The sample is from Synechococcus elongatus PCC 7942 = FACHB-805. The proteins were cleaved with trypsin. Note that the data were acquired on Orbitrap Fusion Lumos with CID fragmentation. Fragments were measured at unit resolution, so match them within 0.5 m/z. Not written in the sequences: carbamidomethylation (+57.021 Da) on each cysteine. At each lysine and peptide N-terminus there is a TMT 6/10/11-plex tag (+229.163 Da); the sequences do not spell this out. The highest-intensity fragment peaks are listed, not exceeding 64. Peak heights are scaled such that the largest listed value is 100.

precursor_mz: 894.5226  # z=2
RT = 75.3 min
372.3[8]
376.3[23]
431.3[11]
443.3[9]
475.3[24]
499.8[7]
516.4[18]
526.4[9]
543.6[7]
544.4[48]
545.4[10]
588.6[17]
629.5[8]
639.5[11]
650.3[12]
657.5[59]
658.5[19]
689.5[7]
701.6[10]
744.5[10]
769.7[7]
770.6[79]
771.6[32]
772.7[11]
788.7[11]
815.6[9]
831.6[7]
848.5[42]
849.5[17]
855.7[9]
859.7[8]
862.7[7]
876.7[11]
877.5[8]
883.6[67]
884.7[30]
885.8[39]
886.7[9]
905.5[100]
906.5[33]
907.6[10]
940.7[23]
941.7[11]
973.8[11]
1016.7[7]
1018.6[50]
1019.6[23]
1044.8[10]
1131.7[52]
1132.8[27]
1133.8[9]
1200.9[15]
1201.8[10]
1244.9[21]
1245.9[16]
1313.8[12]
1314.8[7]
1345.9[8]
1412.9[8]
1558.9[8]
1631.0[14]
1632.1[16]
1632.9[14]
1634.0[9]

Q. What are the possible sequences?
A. SNILLIGPTGCGK [near certain, 99%]

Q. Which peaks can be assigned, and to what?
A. 376.3: y1 +K | 650.3: y4 +GCG | 848.5: y6 +PT | 905.5: y7 +G | 1018.6: y8 +I | 1131.7: y9 +L | 1244.9: y10 +L | 431.3: b2 +SN | 544.4: b3 +I | 657.5: b4 +L | 770.6: b5 +L | 883.6: b6 +I | 940.7: b7 +G | 1412.9: b12 | 831.6: y6-NH3 | 526.4: b3-H2O | 639.5: b4-H2O | 516.4: a3 | 629.5: a4 | 855.7: a6 | 885.8: p-H2O++ | 545.4: b3 isotope | 658.5: b4 isotope | 771.6: b5 isotope | 849.5: y6 isotope | 884.7: b6 isotope | 906.5: y7 isotope | 941.7: b7 isotope | 1019.6: y8 isotope | 1132.8: y9 isotope | 1245.9: y10 isotope